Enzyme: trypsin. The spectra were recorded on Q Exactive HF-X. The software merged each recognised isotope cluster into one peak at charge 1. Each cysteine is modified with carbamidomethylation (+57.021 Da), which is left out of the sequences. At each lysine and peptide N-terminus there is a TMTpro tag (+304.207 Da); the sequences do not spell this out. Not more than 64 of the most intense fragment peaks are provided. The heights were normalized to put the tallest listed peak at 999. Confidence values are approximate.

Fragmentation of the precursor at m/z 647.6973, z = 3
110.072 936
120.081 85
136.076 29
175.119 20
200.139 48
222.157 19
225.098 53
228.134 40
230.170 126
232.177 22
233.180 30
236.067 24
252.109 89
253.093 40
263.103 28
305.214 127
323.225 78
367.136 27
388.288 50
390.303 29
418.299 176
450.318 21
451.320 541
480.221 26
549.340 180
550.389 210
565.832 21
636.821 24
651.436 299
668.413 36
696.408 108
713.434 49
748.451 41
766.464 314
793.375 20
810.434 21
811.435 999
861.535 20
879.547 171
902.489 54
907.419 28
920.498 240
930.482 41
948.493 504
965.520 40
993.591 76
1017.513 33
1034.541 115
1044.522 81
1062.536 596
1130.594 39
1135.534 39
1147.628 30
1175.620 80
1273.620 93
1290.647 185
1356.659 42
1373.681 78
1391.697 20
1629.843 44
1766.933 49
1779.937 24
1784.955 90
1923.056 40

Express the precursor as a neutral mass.
Neutral mass: 1940.070 Da; formula: (m/z − 1.00728) × 3.

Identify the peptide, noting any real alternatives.
LMFDHNLDTVK
Confidence: 99%
Competing matches: none in contention

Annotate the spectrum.
451.32 [y1 +K], 550.39 [y2 +V], 651.44 [y3 +T], 766.46 [y4 +D], 879.55 [y5 +L], 993.59 [y6 +N], 565.83 [y7^2+ +H], 418.30 [b1 +L], 549.34 [b2 +M], 696.41 [b3 +F], 811.44 [b4 +D], 948.49 [b5 +H], 1062.54 [b6 +N], 1175.62 [b7 +L], 1290.65 [b8 +D], 1391.70 [b9 +T], 748.45 [y4-H2O], 861.54 [y5-H2O], 930.48 [b5-H2O], 1044.52 [b6-H2O], 1273.62 [b8-NH3], 636.82 [b8-H2O^2+], 1373.68 [b9-H2O], 390.30 [a1], 668.41 [a3], 920.50 [a5], 1034.54 [a6], 1147.63 [a7], 200.14 [int(NL-CO)], 225.10 [int(DH-CO)], 228.13 [int(NL)], 252.11 [int(HN)], 253.09 [int(DH)], 263.10 [int(FD)], 367.14 [int(DHN)], 480.22 [int(DHNL)], 110.07 [H immonium], 120.08 [F immonium], 305.21 [intact tag]